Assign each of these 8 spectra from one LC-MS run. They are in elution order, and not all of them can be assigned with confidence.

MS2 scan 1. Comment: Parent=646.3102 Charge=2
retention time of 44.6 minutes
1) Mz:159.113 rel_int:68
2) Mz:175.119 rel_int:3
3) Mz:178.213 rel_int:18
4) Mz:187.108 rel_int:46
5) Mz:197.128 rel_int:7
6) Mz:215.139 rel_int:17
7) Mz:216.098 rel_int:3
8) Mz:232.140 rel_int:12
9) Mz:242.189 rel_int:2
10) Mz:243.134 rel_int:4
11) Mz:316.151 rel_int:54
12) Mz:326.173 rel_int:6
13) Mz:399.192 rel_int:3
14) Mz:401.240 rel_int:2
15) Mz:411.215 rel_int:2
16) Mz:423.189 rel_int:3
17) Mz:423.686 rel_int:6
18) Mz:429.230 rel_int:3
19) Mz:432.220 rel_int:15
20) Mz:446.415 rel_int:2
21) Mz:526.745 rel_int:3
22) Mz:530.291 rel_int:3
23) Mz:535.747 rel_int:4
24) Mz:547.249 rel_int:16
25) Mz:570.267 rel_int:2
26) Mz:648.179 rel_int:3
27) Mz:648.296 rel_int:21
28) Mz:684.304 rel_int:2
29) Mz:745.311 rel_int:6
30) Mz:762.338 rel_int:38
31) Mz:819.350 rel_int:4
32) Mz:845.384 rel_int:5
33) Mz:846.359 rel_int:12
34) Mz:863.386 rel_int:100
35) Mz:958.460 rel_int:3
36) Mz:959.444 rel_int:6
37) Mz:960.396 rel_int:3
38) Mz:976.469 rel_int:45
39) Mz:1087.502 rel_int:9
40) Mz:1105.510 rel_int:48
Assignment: SVEVK(+114.04)EEDSR
Conf.: 90%
Lower-ranked matches: none found
Chemical formula: C51H86N16O23 | Residues the ladder does not order: S1-V2, V4-S9
Marked peaks:
a2+	159.113
y1+	175.119
b2+	187.108
b3+	316.151
y7-H2O+	958.460
y7-NH3+	959.444
y7+	976.469
y8-H2O+	1087.502
y8+	1105.510

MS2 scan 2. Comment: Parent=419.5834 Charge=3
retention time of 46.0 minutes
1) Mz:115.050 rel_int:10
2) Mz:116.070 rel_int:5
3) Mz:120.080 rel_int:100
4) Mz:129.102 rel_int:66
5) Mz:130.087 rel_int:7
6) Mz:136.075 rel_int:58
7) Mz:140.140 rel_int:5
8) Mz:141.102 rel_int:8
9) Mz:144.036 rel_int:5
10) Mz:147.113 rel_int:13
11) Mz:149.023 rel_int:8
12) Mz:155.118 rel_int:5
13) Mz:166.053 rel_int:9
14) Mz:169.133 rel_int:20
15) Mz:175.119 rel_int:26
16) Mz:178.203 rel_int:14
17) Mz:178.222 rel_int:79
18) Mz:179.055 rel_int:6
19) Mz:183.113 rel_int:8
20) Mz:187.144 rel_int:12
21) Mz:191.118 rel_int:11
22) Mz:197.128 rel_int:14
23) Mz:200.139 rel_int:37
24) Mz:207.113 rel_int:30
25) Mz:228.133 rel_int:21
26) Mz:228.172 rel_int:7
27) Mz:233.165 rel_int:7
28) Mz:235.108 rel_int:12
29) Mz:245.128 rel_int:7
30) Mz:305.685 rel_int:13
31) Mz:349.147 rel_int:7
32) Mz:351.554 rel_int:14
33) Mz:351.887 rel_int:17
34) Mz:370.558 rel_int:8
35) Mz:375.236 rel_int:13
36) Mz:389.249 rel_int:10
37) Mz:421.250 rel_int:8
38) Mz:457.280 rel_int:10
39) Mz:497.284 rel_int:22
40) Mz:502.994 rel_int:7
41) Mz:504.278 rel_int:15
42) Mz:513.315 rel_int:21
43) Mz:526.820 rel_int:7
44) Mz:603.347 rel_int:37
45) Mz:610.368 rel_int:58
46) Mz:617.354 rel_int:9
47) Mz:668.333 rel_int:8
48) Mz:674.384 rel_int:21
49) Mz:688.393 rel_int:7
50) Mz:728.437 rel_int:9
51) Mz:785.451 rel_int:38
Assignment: FPVKPADLK(+114.04)K
Conf.: 99%
Lower-ranked matches: none found
Chemical formula: C59H97N15O15 | Residues the ladder does not order: D7-L8
Marked peaks:
Imm-F	120.080
y1-H2O+	129.102
y1-NH3+	130.087
y1+	147.113
b4-NH3++	228.133
b2+	245.128
y9+++	370.558
y2+	389.249
y7++	457.280
y4+	617.354
y5+	688.393
y6+	785.451

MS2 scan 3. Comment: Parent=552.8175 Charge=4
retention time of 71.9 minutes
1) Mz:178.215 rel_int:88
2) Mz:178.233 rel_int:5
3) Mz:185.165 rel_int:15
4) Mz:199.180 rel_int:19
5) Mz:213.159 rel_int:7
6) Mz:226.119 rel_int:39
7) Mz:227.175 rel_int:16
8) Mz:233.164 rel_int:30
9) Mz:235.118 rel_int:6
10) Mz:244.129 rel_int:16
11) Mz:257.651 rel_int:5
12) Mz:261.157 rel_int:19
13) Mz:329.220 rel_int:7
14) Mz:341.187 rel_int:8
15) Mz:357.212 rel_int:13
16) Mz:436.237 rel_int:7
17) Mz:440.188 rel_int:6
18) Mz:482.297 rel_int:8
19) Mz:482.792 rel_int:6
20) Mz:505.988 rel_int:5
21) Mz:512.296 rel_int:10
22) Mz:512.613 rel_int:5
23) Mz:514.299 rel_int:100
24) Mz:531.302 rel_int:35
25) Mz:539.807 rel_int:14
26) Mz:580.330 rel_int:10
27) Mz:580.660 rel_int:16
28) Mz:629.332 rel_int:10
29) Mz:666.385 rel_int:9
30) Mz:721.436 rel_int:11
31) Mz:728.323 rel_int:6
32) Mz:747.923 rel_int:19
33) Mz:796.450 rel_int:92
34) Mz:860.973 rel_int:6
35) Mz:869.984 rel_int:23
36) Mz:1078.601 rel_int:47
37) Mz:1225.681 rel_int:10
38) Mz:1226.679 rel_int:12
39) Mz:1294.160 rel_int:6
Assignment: GSVLLFPSRPGLLK(+114.04)DPGVGGK
Conf.: 90%
Lower-ranked matches: none found
Chemical formula: C100H166N28O28 | Residues the ladder does not order: G1-V3, S8-L13, P16-V18, G19-K21
Marked peaks:
internal VL-CO	185.165
internal LL-CO	199.180
internal VL	213.159
b3-H2O+	226.119
internal LL	227.175
b3+	244.129
y6++	257.651
y3+	261.157
a4+	329.220
b4+	357.212
y8++	436.237
y6+	514.299
y15+++	531.302
y16+++	580.330
y16+++ 13C	580.660
y7+	629.332
y14++	747.923
y15++	796.450
y16-H2O++	860.973
y16++	869.984

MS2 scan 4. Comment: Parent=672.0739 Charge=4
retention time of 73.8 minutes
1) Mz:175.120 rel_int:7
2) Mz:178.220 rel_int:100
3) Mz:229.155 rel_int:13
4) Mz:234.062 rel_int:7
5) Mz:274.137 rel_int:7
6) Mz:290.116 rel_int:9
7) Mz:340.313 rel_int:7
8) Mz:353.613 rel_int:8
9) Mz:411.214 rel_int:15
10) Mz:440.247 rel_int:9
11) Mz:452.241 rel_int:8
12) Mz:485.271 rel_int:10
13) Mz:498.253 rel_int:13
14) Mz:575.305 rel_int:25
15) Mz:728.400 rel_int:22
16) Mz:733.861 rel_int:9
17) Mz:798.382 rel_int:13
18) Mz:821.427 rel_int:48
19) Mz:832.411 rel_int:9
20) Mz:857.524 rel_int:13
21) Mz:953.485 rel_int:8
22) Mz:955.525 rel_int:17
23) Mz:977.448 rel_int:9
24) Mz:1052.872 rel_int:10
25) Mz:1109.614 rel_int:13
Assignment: GWEK(+114.04)SQFLEEGMGGTIPHVSPER
Conf.: 90%
Lower-ranked matches: none found
Chemical formula: C117H177N33O38S | Residues the ladder does not order: G1-F7, E10-M12, G13-I16, P17-E22
Marked peaks:
y1+	175.120
y7++	411.214
y11++	575.305
y14++	733.861
y15++	798.382
y7+	821.427
b7+	977.448

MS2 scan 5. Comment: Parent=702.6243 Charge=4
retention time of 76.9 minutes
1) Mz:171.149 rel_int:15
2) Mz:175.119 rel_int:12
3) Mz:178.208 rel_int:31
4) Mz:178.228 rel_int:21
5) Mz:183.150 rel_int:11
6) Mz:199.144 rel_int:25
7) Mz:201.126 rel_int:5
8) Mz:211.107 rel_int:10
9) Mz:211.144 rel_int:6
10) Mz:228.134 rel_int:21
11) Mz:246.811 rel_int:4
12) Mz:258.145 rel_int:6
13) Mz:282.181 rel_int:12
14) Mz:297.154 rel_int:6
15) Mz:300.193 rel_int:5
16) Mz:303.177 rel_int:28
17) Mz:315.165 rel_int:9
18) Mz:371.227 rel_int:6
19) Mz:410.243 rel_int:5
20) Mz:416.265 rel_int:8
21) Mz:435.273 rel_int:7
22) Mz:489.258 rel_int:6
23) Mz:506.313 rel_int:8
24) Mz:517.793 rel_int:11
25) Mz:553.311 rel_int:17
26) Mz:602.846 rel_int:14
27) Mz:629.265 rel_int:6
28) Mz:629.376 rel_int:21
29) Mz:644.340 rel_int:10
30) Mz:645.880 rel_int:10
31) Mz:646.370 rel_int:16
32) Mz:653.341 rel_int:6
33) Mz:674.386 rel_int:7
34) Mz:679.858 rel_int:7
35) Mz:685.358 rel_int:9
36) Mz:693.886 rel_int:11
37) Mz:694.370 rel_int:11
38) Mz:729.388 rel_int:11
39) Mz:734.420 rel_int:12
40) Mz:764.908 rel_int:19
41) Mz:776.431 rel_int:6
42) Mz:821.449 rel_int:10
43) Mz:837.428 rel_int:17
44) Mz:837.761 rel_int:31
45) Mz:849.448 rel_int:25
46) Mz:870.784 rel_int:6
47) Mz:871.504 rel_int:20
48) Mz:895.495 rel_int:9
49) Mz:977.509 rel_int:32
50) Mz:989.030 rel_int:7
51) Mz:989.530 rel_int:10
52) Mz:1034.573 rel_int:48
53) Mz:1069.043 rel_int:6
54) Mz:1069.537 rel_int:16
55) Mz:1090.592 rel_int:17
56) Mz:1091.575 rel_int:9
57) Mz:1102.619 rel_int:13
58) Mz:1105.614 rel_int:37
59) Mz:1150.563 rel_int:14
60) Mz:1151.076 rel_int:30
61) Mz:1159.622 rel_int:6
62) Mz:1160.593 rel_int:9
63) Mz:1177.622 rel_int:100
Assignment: VVVPIYC(+57.02)TSFLAVEEDKQQK(+114.04)IAR
Conf.: 50%
Lower-ranked matches: VVVPIYC(+57.02)TSFLAVEEDK(+114.04)QQKIAR (35%)
Marked peaks (best match):
a2+	171.149
y1+	175.119
b2+	199.144
y10++	679.858
y11++	729.388
y12++	764.908
y13++	821.449
y20+++	837.428
y20+++ 13C	837.761
y16++	989.030
y16++ 13C	989.530
y17++	1069.043
y18++	1150.563

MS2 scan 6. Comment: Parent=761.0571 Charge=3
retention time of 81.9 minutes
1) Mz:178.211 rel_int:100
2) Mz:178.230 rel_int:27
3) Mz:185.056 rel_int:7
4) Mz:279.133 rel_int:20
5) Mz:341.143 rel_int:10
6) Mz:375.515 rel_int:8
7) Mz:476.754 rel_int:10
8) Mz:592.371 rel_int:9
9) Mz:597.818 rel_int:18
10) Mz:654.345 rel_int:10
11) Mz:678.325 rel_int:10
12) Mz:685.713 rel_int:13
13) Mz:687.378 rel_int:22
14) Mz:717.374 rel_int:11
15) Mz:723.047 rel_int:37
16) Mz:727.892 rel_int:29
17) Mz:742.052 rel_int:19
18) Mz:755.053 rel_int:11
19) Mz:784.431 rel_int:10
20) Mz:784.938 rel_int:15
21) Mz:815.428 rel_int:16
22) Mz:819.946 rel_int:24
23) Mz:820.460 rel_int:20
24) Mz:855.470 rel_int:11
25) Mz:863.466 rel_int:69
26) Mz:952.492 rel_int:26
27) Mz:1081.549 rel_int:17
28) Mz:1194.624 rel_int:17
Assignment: (-17.03)-QDSK(+114.04)SALFLLEHQADINVR
Conf.: 99%
Lower-ranked matches: none found
Chemical formula: C99H157N29O33 | Residues the ladder does not order: Q1-K4, A14-R19
Marked peaks:
y8++	476.754
y10++	597.818
y11++	654.345
y6+	687.378
y12++	727.892
precursor-H2O+++	755.053
y13++	784.431
y13++ 13C	784.938
y7+	815.428
y14++	819.946
y15++	863.466
y8+	952.492
y9+	1081.549
y10+	1194.624

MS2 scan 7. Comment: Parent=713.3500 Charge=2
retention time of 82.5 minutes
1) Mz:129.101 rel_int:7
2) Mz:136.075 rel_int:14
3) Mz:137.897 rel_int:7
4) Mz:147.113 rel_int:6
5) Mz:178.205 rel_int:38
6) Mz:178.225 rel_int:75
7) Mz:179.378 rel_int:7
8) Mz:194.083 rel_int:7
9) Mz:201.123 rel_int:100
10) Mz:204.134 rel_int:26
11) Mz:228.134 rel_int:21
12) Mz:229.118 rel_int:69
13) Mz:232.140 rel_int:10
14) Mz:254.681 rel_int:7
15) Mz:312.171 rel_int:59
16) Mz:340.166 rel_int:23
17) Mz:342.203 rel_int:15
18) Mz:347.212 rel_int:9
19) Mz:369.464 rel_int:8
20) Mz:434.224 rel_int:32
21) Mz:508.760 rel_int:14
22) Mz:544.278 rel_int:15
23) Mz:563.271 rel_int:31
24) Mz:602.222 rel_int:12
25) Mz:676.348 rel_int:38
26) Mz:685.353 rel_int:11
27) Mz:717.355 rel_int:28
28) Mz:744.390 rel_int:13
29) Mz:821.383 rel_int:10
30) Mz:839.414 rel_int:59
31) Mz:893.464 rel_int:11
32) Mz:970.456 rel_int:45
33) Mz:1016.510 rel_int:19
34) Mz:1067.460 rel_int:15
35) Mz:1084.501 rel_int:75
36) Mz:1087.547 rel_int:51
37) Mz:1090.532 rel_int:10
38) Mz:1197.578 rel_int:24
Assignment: DLLNMYIETEGK
Conf.: 99%
Lower-ranked matches: none found
Chemical formula: C62H100N14O22S | Residues the ladder does not order: D1-L2, T9-E10
Marked peaks:
y1-H2O+	129.101
Imm-Y	136.075
y1+	147.113
a2+	201.123
y2+	204.134
internal LN	228.134
b2+	229.118
b3+	342.203
y4+	434.224
y5+	563.271
y6+	676.348
y7+	839.414
y8+	970.456
y9-NH3+	1067.460
y9+	1084.501
y10+	1197.578

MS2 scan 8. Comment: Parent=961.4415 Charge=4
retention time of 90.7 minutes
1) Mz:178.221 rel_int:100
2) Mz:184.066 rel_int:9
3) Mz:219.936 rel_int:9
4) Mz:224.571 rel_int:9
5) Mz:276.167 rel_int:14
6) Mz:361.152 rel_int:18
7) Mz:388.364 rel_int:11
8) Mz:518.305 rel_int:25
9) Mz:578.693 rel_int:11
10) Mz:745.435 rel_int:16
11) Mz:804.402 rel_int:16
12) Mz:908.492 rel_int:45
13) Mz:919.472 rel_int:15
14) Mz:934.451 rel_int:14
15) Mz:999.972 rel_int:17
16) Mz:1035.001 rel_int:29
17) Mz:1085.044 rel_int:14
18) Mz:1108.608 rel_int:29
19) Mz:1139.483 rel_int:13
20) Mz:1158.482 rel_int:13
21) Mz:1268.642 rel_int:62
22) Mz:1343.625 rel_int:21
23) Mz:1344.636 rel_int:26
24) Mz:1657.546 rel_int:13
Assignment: SSWVMTC(+57.02)AYAPSGNYVAC(+57.02)GGLDNIC(+57.02)SIYNLK(+114.04)TR
Conf.: 90%
Lower-ranked matches: none found
Chemical formula: C164H252N46O53S4 | Residues the ladder does not order: S1-W3, V4-A10, P11-V16, A17-C18, G19-I24, S26-I27, N29-L30, T32-R33
Marked peaks:
y2+	276.167
b3+	361.152
y3+	518.305
y5+	745.435
y6+	908.492
y15++	919.472
y17++	1035.001
y8+	1108.608
b10-H2O+	1139.483
y9+	1268.642
y23++	1343.625

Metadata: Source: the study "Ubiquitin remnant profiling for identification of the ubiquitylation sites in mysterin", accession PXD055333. The biological material was derived from Homo sapiens. The sample: strain: HEK293T; material: cells; genotype: mysterin RING finger and ATPase mutant (H4014N/K2426A/K2775A) overexpression; extract: K-ε-GG ubiquitin remnant peptide enrichment. Peptides were generated by digestion with trypsin. Run on Orbitrap Fusion Lumos, fragmented with HCD.